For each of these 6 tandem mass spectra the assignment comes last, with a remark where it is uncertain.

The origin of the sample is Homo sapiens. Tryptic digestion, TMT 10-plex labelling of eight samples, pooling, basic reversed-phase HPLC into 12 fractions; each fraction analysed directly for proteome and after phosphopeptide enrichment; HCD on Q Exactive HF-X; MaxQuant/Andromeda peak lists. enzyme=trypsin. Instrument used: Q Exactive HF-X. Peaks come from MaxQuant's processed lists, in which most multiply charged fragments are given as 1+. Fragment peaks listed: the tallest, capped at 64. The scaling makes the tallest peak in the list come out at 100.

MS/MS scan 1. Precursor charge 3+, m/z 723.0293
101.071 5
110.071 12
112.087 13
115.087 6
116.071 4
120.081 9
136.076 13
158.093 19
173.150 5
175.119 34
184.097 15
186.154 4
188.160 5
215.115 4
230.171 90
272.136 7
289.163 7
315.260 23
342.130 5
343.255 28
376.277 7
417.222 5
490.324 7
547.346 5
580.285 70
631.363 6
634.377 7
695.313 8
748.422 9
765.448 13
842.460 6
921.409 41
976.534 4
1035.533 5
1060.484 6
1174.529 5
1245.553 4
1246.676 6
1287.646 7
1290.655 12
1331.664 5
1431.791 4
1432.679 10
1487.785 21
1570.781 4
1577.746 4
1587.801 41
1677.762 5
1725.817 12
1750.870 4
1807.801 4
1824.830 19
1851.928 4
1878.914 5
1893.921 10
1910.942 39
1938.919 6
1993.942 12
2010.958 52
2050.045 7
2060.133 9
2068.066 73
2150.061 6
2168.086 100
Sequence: (tmt)-IFGSNK(succ)NRPEDYQGGR (prob. 0.90)
Fragment assignments: immonium Q 101.07 | immonium R-17 112.09 | immonium F 120.08 | immonium Y 136.08 | y1-17 158.09 | y1 175.12 | y2-17 215.12 | intact tag 230.17 | y3-17 272.14 | y3 289.16 | a1 315.26 | internal PED 342.13 | b1 343.26 | y4 417.22 | b2 490.32 | b3 547.35 | y5 580.29 | b4 634.38 | y6 695.31 | b5 748.42 | y8 921.41 | b6 976.53 | y9-17 1060.48 | y10-17 1174.53 | b8 1246.68 | b11-17 1570.78 | b11 1587.80 | y14 1677.76 | b12 1750.87 | y15-17 1807.80 | y15 1824.83 | b13 1878.91

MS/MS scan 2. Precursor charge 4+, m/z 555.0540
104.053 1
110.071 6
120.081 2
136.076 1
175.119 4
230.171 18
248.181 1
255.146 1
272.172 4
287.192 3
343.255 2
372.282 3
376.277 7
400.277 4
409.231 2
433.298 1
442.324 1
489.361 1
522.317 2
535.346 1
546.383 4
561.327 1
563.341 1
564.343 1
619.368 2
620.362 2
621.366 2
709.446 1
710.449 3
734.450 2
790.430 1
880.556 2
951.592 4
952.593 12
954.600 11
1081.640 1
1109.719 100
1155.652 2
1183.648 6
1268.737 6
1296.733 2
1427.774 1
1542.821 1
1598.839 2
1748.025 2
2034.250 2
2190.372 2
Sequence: (tmt)-IC(cam)EGIRPQIMNGPLHPR (prob. 0.90)
Fragment assignments: immonium M 104.05 | immonium H 110.07 | y1 175.12 | intact tag 230.17 | y2-17 255.15 | y2 272.17 | b1 343.26 | y3 409.23 | y4 522.32 | y5 619.37 | y7 790.43 | a8 1155.65 | b8 1183.65 | a9 1268.74 | b9 1296.73 | b10 1427.77 | b12 1598.84

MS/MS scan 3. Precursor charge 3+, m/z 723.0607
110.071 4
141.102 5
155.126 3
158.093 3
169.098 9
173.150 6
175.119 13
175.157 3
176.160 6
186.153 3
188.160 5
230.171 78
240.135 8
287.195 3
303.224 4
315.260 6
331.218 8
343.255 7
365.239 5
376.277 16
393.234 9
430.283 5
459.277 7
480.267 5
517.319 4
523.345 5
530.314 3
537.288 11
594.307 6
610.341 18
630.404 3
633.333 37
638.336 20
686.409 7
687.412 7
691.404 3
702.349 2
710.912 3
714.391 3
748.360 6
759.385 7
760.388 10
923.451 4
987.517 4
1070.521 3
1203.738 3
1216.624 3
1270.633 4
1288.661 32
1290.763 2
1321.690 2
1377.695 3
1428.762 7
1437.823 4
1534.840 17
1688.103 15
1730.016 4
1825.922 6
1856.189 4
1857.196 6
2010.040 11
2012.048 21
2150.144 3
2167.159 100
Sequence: (tmt)-LSSISEK(tmt)SEN(deam)GGSGSLR (prob. 0.99)
Fragment assignments: y1-17 158.09 | y1 175.12 | intact tag 230.17 | a1 315.26 | b1 343.26 | b2 430.28 | b3 517.32 | b4 630.40 | y7 633.33 | y8 748.36 | y13-18^2+ 760.39 | b7 1203.74 | b8 1290.76 | y11 1321.69 | b10 1534.84 | p 2167.16

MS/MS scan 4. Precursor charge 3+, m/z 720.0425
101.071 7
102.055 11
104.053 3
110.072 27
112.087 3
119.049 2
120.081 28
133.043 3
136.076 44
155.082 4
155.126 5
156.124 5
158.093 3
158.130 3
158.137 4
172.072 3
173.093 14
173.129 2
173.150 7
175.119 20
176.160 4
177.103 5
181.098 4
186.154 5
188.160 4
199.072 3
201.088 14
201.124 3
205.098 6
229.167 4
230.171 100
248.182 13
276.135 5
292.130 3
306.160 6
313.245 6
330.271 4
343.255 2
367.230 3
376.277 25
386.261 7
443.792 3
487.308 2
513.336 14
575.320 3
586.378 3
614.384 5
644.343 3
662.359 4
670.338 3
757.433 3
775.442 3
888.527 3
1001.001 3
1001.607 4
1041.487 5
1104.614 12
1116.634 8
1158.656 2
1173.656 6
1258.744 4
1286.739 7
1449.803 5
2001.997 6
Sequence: (tmt)-LK(tmt)ADDDGIYLC(cam)EMR picked at isotope +1 (prob. 0.99)
Fragment assignments: immonium E 102.06 | immonium M 104.05 | immonium R-17 112.09 | immonium C(cam) 133.04 | immonium Y 136.08 | y1-17 158.09 | y1 175.12 | intact tag 230.17 | y2 306.16 | b1 343.26 | b4^2+ 443.79 | b5 1001.61 | y8 1041.49 | b6 1116.63 | b7 1173.66 | a8 1258.74 | b8 1286.74 | b9 1449.80

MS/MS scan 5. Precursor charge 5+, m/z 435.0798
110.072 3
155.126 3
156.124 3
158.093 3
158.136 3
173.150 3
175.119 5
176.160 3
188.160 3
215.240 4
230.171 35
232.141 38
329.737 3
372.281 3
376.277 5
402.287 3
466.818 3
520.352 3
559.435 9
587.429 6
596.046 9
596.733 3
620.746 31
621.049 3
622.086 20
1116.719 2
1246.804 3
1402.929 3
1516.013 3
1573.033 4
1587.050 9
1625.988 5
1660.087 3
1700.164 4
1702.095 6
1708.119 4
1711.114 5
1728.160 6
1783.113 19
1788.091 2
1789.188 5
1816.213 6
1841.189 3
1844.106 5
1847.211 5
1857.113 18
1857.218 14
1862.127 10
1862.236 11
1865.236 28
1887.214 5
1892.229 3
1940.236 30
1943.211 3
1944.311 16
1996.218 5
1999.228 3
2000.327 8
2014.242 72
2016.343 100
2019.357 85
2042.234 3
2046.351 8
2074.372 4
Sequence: (tmt)-K(tmt)LSEK(tmt)PK(tmt)PN(deam)GR (prob. 0.40)
Fragment assignments: y1-17 158.09 | y1 175.12 | intact tag 230.17 | y2 232.14 | a1 559.44 | b1 587.43 | a7 1700.16 | b7 1728.16 | b9 1940.24

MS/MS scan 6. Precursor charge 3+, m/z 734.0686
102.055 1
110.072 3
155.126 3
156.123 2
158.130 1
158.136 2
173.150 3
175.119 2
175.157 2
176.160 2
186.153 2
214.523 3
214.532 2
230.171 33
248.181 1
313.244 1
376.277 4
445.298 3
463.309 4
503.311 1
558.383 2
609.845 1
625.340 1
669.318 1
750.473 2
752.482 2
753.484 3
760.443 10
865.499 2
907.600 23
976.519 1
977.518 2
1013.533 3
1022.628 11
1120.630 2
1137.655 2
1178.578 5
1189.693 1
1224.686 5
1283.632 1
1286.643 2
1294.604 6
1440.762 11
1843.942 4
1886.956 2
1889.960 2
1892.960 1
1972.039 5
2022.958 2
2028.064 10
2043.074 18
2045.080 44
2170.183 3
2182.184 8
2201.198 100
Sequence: (tmt)-KSLSDSESDDSK(tmt)SK(tmt) (prob. 0.60); alternatively K(tmt)SLSDSESDDSK(tmt)SK(tmt) (prob. 0.40)
The fragments leave the site open.
Fragment assignments under the best match: immonium E 102.06 | intact tag 230.17 | y1 376.28 | b2 445.30 | y2 463.31 | b3 558.38 | b5 760.44 | y4 907.60 | b7 976.52 | y5 1022.63 | y6-17 1120.63 | y6 1137.66 | b9 1178.58 | y7 1224.69 | y9 1440.76